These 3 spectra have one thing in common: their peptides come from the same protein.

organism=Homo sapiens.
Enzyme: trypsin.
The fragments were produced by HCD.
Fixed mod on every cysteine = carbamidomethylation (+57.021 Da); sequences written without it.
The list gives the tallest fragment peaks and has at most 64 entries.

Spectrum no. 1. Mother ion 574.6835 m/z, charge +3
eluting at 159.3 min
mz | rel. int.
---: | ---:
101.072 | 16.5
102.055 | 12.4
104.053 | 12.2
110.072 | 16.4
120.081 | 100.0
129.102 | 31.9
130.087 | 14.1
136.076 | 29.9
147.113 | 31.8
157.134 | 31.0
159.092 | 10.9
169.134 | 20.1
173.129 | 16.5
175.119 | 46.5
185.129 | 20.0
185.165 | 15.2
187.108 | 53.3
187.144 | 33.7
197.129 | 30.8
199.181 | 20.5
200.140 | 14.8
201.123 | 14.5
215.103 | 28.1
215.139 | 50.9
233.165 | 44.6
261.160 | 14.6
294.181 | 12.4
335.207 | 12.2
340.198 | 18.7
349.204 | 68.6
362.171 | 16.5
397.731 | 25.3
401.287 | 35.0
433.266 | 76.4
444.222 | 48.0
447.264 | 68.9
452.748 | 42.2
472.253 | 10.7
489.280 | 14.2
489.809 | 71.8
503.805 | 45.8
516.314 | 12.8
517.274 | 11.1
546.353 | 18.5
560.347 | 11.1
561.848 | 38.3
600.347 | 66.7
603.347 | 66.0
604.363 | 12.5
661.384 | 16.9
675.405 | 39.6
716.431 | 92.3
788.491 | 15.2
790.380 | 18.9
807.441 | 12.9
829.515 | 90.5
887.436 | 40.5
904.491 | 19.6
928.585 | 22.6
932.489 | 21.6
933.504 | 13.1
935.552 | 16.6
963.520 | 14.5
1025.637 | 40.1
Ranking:
  ERVSKPPVIISDLIR [firm]
Annotation: a1 102.055; int PV-CO 169.134; int IS-CO 173.129; y1 175.119; int VS 187.108; int PV 197.129; int IS 201.123; int PPV 294.181; b6-H2O++ 340.198; b6++ 349.204; b7++ 397.731; y3 401.287; b8++ 447.264; b4 472.253; b9++ 503.805; y4 516.314; b10++ 560.347; y10++ 561.848; b5 600.347; y5 603.347; b12++ 661.384; y6 716.431; y7 829.515; y8 928.585; y9 1025.637

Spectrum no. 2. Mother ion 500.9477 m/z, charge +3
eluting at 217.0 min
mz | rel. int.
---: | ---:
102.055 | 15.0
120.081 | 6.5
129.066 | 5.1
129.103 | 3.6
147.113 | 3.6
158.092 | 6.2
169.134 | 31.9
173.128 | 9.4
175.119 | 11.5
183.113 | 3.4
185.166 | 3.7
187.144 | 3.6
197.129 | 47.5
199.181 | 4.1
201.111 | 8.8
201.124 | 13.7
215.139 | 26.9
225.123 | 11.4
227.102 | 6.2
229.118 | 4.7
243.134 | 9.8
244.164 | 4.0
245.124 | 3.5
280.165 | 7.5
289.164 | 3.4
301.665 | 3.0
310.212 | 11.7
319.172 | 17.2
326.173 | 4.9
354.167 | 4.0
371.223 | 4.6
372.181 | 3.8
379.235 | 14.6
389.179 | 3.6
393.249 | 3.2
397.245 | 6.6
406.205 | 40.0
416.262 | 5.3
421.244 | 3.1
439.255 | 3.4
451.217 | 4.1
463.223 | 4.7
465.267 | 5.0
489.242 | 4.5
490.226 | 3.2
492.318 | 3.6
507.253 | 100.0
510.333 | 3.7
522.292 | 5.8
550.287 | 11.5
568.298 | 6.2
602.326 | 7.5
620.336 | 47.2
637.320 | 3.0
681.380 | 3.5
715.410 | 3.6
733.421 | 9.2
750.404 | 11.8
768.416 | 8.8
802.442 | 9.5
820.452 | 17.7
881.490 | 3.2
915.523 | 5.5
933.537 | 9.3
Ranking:
  EIEPVLSLLTSGSR [firm]
Annotation: a1 102.055; y1-NH3 158.092; int PV-CO 169.134; int LS-CO 173.128; y1 175.119; int LS-H2O 183.113; int PV 197.129; int LS 201.124; a2 215.139; b2-H2O 225.123; int EP 227.102; b2 243.134; y2-NH3 245.124; y6-H2O++ 301.665; int PVL 310.212; y3 319.172; int EPV 326.173; b3-H2O 354.167; b3 372.181; y4-NH3 389.179; int PVLS 397.245; y4 406.205; int IEPV 439.255; b4-H2O 451.217; y5-H2O 489.242; y5-NH3 490.226; y5 507.253; b5-H2O 550.287; b5 568.298; y6-H2O 602.326; y6 620.336; b6 681.380; y7-H2O 715.410; y7 733.421; b7-H2O 750.404; b7 768.416; y8-H2O 802.442; y8 820.452; b8 881.490; y9-H2O 915.523; y9 933.537

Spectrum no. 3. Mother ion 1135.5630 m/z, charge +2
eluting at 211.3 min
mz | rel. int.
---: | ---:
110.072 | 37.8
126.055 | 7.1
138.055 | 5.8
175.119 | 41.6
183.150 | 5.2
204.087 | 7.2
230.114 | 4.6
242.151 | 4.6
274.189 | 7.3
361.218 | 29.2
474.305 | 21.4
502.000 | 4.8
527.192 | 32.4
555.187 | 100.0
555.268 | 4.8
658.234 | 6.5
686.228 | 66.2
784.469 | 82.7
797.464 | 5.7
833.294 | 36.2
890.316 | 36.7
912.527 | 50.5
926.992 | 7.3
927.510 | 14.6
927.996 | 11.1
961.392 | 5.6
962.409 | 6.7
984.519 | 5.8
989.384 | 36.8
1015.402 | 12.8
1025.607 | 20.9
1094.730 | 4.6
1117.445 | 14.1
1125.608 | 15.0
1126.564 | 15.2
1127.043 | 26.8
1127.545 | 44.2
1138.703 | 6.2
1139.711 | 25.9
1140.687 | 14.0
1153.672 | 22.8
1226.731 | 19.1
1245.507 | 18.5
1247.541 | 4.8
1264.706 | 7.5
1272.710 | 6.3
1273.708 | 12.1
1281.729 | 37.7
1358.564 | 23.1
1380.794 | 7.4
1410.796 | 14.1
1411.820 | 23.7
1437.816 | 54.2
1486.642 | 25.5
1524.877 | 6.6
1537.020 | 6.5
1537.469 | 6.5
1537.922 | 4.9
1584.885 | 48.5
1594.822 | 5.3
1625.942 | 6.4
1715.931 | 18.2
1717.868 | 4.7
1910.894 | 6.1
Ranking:
  (ac)-MEDHMFGVQQIQPNVISVR [firm]
Annotation: immonium H 110.072; y1 175.119; int QI 242.151; y2 274.189; y3 361.218; y4 474.305; a4 527.192; b4 555.187; a5 658.234; b5 686.228; y7 784.469; b6 833.294; b7 890.316; y8 912.527; y16++ 926.992; a8 961.392; y17++ 984.519; b8 989.384; y9 1025.607; b9 1117.445; p-H2O++ 1126.564; p-NH3++ 1127.043; p-NH3++ iso1 1127.545; y10 1153.672; b10 1245.507; y11-NH3 1264.706; y11 1281.729; y12 1380.794; y13 1437.816; b12 1486.642; y14 1584.885; y15 1715.931

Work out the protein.
Nitric oxide synthase 1 (NOS1, P29475).

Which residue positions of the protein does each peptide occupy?
MEDHMFGVQQIQPNVISVR (1-19), ERVSKPPVIISDLIR (34-48), EIEPVLSLLTSGSR (208-221).

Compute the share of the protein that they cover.
The protein has 1434 residues and they cover 48 of them (3%).